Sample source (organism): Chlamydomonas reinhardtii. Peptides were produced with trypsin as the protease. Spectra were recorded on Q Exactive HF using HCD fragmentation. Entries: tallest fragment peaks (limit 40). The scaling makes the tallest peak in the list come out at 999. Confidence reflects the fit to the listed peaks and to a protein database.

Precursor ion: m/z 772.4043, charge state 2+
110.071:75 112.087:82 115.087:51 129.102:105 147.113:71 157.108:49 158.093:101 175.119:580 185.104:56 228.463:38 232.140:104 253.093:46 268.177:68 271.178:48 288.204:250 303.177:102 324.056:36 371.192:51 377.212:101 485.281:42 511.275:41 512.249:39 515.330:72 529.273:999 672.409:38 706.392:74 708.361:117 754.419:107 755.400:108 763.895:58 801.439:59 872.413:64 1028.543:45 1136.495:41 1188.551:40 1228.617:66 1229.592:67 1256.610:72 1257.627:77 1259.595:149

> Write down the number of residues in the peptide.
It has 13 residues.

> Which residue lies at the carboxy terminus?
Arginine (R)

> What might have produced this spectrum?
KRAEEEELAAELR
Confidence in the match: fairly high

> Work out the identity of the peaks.
R-NH3 immonium	112.087
y1-H2O	157.108
y1-NH3	158.093
y1	175.119
b2-NH3	268.177
y2-NH3	271.178
y2	288.204
b4	485.281
y6	672.409
y12++	708.361
p-NH3++	763.895
y7	801.439
b7	872.413
y10	1188.551
a11	1228.617
b11	1256.610
y11	1259.595

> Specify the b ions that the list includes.
b4, b7 and b11.

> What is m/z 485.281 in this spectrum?
The ion b4 accounts for m/z 485.281: the first 4 residues (KRAE), charge 1+.

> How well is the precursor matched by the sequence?
The theoretical m/z is 772.4074, which gives an error of -4.0 ppm.